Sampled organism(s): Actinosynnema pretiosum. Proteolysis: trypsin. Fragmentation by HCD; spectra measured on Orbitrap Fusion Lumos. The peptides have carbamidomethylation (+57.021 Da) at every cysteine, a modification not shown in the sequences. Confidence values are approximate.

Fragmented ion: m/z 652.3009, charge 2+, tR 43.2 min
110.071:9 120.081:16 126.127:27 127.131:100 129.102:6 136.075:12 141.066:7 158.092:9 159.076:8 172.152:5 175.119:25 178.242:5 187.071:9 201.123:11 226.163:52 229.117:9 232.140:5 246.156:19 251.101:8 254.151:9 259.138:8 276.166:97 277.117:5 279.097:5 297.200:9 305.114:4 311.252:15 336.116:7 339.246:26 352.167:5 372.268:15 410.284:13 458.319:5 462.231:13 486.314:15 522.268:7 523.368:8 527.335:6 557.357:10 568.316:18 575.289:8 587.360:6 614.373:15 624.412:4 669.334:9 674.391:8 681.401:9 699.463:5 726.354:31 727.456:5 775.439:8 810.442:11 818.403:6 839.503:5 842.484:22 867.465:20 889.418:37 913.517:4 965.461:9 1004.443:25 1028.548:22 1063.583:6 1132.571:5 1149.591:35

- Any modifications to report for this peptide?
  No, none to report.

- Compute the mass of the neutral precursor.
  The value is 1302.587 Da, the product of (m/z − 1.00728) and 2.

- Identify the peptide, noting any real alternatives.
  ADIDYGFFEAR, 99%

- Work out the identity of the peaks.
    889.418 y7
  726.354 y6
  175.119 y1
  1004.443 y8
  246.156 y2
  120.081 imm. F
  136.075 imm. Y
  158.092 y1-NH3
  669.334 y5
  187.071 b2
  159.076 a2
  522.268 y4
  336.116 int(DYG)
  352.167 int(GFF)